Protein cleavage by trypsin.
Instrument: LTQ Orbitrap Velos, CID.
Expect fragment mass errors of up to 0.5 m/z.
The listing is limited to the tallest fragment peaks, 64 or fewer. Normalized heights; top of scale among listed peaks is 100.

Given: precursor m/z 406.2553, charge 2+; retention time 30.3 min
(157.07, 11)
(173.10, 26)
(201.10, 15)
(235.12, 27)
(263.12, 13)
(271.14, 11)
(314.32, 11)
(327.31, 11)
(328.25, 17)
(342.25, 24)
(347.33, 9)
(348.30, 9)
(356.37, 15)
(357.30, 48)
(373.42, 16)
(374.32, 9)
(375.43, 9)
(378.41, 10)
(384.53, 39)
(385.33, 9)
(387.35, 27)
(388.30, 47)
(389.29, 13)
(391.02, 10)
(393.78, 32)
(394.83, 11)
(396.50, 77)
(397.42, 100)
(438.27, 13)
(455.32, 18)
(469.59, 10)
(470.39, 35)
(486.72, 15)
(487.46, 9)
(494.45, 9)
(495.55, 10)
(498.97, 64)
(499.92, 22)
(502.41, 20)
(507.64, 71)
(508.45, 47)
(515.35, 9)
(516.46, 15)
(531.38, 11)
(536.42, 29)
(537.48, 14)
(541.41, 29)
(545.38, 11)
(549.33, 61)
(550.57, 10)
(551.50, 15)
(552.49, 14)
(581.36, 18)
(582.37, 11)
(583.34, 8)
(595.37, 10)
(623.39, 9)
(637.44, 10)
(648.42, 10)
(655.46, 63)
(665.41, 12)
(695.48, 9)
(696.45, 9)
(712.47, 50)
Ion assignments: 357.30 (y3 +PLK); 470.39 (y4 +L); 541.41 (y5 +A); 655.46 (y6 +N); 712.47 (y7 +G); 157.07 (b2 +VG); 271.14 (b3 +N); 342.25 (b4 +A); 455.32 (b5 +L); 665.41 (b7 +PL); 695.48 (y7-NH3); 438.27 (b5-NH3); 648.42 (b7-NH3); 397.42 (p-H2O 2+)
Proposed peptide: VGNALPLK - very high, 99%
Formula: C37H66N10O10 | Calculated monoisotopic mass: 810.4963 Da | Matched intensity: 30% | Backbone bonds with an ion: 6 of 7 | Measured neutral mass: 810.496 Da | Order not shown by the fragments: P6-L7